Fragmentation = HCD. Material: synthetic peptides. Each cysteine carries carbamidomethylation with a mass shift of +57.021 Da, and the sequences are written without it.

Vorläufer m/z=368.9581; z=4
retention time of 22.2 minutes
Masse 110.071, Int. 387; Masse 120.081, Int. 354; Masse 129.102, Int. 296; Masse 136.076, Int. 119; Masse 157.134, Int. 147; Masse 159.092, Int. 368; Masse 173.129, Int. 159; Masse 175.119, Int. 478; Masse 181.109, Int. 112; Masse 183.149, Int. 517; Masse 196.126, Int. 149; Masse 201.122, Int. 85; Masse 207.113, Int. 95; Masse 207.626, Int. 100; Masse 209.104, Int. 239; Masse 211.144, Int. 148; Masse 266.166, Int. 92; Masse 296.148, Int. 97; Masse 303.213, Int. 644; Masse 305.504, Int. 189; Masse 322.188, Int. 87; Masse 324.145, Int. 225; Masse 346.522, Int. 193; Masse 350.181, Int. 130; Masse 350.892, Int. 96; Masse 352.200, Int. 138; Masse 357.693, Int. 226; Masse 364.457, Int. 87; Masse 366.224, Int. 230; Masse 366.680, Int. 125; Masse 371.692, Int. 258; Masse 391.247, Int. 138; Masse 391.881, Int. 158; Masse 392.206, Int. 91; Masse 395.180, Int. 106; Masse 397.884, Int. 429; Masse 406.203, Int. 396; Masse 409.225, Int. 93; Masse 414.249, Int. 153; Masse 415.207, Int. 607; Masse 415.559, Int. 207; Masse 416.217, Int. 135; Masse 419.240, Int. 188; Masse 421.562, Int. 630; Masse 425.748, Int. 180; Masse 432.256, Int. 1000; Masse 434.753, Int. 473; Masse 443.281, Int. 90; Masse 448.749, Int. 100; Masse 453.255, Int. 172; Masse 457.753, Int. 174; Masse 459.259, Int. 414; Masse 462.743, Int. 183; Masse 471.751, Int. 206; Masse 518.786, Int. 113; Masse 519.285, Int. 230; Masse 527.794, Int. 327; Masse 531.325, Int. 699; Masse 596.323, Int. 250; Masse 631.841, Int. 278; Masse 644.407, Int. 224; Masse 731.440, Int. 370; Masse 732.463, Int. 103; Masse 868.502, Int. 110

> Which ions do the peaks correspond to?
imm(H) 110.071
imm(W) 159.092
int(SL-CO) 173.129
y1 175.119
int(AH-CO) 181.109
a2 183.149
int(SL) 201.122
y3-H2O++ 207.626
int(AH) 209.104
b2 211.144
y4++ 266.166
int(HW-CO) 296.148
y2 303.213
int(IAH) 322.188
int(HW) 324.145
y8+++ 352.200
precursor-H2O++++ 364.457
y6++ 366.224
b6++ 371.692
a4 391.247
int(AHW) 395.180
y9+++ 397.884
b7-H2O++ 406.203
y3-H2O 414.249
b7++ 415.207
b4 419.240
y10+++ 421.562
y7-H2O++ 425.748
y3 432.256
y7++ 434.753
y11+++ 459.259
b8-H2O++ 462.743
b8++ 471.751
y8-H2O++ 518.786
y8-NH3++ 519.285
y8++ 527.794
y4 531.325
y9++ 596.323
y10++ 631.841
y5 644.407
y6 731.440
y7 868.502

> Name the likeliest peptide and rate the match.
PIAHWHSLVEKR
Estimated probability: 99%
Runners-up: none